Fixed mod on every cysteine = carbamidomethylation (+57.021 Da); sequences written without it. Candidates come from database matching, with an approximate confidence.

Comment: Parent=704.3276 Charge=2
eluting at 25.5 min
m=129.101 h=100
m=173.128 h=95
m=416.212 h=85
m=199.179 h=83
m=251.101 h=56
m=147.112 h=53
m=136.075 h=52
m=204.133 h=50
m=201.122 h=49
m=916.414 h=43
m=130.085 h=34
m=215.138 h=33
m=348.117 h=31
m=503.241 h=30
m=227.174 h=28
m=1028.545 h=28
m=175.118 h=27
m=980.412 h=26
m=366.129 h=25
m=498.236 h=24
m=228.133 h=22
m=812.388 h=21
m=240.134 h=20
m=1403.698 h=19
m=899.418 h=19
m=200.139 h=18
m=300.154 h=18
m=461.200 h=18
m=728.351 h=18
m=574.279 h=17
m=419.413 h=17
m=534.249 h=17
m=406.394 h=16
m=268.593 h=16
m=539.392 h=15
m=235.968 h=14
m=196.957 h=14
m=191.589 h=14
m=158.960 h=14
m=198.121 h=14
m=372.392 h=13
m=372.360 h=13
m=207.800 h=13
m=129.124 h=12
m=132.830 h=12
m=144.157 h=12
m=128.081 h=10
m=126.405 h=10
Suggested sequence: TVQVGMM[+15.9949]AASPDGK 0.55; else TVQVGM[+15.9949]MAASPDGK 0.45
Too few site-determining ions to place the modification firmly.
Taxon: Flavobacterium johnsoniae | Precursor neutral mass: 1406.641 Da
Ion assignments, assuming the first:
mz,ion
129.101,y1-H2O
130.085,y1-NH3
147.112,y1
173.128,a2
201.122,b2
204.133,y2
416.212,y4
503.241,y5
574.279,y6
728.351,y8-CH4SO
916.414,y10-CH4SO
980.412,y10

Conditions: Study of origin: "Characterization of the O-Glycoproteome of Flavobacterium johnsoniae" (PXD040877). This one is from Flavobacterium johnsoniae UW101. Sample conditions: strain: UW101; material: soluble fraction; extract: SDS-PAGE gel bands, trypsin digest. Proteolysis: trypsin. Instrument of acquisition: Orbitrap Fusion Lumos.